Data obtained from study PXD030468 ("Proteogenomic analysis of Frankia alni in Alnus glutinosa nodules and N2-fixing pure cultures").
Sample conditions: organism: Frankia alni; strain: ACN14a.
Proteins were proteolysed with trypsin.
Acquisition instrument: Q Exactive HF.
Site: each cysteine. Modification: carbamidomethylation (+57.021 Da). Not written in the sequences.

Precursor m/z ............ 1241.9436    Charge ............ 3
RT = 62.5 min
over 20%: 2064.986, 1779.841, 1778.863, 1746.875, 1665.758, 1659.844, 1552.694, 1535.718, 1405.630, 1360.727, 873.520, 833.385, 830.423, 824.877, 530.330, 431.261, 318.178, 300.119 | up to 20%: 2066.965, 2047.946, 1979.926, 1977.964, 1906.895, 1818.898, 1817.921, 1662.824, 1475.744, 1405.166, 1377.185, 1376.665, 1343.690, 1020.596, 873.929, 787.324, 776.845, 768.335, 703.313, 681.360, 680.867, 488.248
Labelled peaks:
* 318.178 = y_3
* 431.261 = y_4
* 530.330 = y_5
* 873.520 = y_8
* 1020.596 = y_9
* 1360.727 = y_12
* 680.867 = y_12 2+
* 1475.744 = y_13
* 1659.844 = y_15
* 830.423 = y_15 2+
* 1746.875 = y_16
* 873.929 = y_16 2+
* 1817.921 = y_17
* 1818.898 = y_31 2+
* 1405.630 = b_11
* 703.313 = b_11 2+
* 1552.694 = b_12
* 776.845 = b_12 2+
* 1665.758 = b_13
* 833.385 = b_13 2+
* 1778.863 = b_14
* 1906.895 = b_15
* 1977.964 = b_16
* 2064.986 = b_17
* 1343.690 = y_12-NH3
* 768.335 = b_12-NH3 2+
* 824.877 = b_13-NH3 2+
* 2047.946 = b_17-NH3
* 300.119 = int. PSD
Best match: SFDNLNNWREEFLIQASPSDPENFPFVVIGNK, favoured, 65%; or SFDNLNNWREEFLIQASPSDPENFPFVVLGNK, outside chance, 25%
I/L variants: identical fragment masses.
Precursor neutral mass: 3722.809 Da